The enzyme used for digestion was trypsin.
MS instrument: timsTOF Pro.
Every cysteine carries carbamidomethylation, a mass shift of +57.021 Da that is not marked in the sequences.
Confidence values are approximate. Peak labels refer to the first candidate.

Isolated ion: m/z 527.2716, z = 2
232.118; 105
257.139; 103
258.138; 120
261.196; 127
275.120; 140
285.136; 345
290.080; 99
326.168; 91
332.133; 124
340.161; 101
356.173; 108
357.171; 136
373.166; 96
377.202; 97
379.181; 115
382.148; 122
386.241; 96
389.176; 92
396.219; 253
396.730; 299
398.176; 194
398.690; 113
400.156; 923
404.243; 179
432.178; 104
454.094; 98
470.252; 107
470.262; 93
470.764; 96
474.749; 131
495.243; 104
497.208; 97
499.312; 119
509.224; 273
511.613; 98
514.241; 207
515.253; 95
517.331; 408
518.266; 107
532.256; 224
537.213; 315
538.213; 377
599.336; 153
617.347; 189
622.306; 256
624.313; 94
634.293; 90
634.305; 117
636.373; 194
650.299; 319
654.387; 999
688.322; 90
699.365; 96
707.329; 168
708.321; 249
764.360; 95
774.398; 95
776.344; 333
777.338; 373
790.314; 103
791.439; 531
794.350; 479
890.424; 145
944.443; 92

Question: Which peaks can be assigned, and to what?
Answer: y(4) (404.243); y(5) (517.331); y(6) (654.387); y(7) (791.439); y(7)^2+ (396.219); b(3) (400.156); b(4) (537.213); b(5) (650.299); b(6) (707.329); b(7) (794.350); y(4)-H2O (386.241); y(5)-H2O (499.312); y(6)-H2O (636.373); b(3)-H2O (382.148); b(7)-H2O (776.344); a(4) (509.224); a(5) (622.306); precursor-H2O^2+ (518.266); HH internal (275.120)

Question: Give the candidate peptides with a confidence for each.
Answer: DFHHIGSIK, 0.99

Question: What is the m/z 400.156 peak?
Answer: That peak, m/z 400.156, is b(3): the first 3 residues (DFH), charge 1+.

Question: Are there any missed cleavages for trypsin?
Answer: Zero missed sites.